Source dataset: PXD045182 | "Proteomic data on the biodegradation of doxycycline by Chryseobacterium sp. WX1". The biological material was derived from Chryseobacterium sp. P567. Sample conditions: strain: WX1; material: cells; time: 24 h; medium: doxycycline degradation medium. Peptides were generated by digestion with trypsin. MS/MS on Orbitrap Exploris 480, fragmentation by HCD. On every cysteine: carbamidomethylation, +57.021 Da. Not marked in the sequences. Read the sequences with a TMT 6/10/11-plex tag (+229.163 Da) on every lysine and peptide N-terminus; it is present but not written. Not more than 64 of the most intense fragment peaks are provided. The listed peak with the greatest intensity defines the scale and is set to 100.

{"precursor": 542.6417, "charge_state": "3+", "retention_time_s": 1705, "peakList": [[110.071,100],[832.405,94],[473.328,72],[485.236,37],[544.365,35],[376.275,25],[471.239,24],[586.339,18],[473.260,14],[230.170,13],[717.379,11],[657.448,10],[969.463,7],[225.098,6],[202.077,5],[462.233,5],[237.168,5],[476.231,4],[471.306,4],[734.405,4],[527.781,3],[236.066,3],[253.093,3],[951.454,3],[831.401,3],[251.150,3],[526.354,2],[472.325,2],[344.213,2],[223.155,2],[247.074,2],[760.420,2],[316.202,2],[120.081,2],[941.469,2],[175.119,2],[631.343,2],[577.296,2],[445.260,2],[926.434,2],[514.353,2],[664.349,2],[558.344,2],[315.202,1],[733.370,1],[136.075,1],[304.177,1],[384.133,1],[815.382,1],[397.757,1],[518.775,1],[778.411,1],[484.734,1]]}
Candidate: NEIMDHLAPK [99%]
Formula: C66[13C]8H122N16[15N]2O20S
Mass error: +1.2 ppm
Share of listed intensity explained: 84%
Backbone bonds with an ion: 8 of 9
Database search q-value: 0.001
Neutral mass: 1624.903 Da
Residues whose order the peaks leave open: E2-I3
Interpreted peaks:
m/z 110.07: immonium H
m/z 223.16: int HL-CO
m/z 225.10: int DH-CO
m/z 230.17: cleaved tag
m/z 237.17: y2++
m/z 247.07: int MD
m/z 251.15: int HL
m/z 253.09: int DH
m/z 344.21: b1
m/z 376.28: y1
m/z 384.13: int MDH
m/z 397.76: y5++
m/z 445.26: a2
m/z 473.33: y2
m/z 476.23: b6-H2O++
m/z 485.24: b6++
m/z 526.35: y3-H2O
m/z 544.37: y3
m/z 558.34: a3
m/z 577.30: b8++
m/z 586.34: b3
m/z 657.45: y4
m/z 717.38: b4
m/z 815.38: b5-NH3
m/z 832.41: b5
m/z 941.47: a6
m/z 951.45: b6-H2O
m/z 969.46: b6